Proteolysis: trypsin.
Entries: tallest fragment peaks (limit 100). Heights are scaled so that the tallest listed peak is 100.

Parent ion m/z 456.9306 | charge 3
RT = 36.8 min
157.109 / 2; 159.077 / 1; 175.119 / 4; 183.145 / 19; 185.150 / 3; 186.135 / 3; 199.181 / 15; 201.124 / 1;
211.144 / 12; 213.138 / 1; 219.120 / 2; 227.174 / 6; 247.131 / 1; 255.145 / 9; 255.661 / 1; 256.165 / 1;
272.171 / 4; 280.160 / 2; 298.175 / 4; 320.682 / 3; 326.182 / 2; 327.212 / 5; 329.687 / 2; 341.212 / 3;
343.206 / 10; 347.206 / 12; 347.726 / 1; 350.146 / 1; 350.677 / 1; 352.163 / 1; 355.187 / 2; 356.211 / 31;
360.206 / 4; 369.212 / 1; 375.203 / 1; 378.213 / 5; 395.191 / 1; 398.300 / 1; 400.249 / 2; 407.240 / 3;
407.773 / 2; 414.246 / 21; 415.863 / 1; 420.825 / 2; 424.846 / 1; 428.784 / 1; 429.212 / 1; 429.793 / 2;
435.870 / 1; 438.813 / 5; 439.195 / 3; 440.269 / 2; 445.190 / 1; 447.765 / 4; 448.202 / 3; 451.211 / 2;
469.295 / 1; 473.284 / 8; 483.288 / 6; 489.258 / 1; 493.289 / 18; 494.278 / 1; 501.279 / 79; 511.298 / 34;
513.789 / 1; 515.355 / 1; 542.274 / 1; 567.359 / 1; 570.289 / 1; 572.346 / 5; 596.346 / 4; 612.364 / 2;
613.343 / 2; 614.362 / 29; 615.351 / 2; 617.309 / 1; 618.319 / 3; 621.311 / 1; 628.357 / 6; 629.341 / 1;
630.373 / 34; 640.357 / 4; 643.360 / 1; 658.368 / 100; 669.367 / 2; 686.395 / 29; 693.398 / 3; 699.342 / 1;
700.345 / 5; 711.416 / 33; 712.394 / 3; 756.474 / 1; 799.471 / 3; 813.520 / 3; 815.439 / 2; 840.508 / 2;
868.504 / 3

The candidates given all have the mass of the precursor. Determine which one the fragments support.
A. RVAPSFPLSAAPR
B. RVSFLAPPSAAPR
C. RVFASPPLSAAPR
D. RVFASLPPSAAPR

Answer A: RVAPSFPLSAAPR. b and y ions that find a matching peak: 15 for A, 7 for B, 13 for C and 7 for D.

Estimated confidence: almost certain
Explained peaks: 157.11 = y1-H2O | 159.08 = int SA | 175.12 = y1 | 201.12 = int LS | 211.14 = int PL | 255.15 = y2-NH3 | 272.17 = y2 | 298.18 = int PLS | 320.68 = b6-H2O²⁺ | 326.18 = y3-NH3 | 327.21 = b3 | 329.69 = b6²⁺ | 343.21 = y3 | 347.21 = y7-H2O²⁺ | 356.21 = y7²⁺ | 369.21 = b7-H2O²⁺ | 378.21 = b7²⁺ | 407.24 = b4-NH3 | 414.25 = y4 | 429.21 = int PSFP | 493.29 = b5-H2O | 501.28 = y5 | 511.30 = b5 | 513.79 = b10²⁺ | 596.35 = y6-H2O | 614.36 = y6 | 630.37 = a6 | 640.36 = b6-H2O | 658.37 = b6 | 693.40 = y7-H2O | 711.42 = y7 | 840.51 = a8 | 868.50 = b8